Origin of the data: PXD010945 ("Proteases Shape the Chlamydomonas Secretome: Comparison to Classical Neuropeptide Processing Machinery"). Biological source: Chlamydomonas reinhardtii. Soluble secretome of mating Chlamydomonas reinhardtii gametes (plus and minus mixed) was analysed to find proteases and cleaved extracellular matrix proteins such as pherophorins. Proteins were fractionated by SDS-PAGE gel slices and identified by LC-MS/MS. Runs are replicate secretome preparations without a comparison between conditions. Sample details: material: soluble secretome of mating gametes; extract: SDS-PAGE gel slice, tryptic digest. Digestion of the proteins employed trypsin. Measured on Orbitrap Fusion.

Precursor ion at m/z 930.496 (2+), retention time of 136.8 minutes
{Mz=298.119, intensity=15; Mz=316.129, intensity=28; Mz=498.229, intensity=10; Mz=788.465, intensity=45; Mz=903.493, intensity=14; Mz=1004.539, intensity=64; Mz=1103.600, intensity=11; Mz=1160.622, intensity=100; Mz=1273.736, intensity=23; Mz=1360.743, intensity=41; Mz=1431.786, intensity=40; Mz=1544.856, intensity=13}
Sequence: EWLASLGVTDGGLSSLVR
Match confidence: firm, 99%
PTMs: none
Calculated monoisotopic mass: 1858.9789 Da
Intensity explained: 97%
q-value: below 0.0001
Fragment ions:
y8 788.465
y9 903.493
y10 1004.539
y11 1103.600
y12 1160.622
y13 1273.736
y14 1360.743
y15 1431.786
y16 1544.856
b2 316.129
b2-H2O 298.119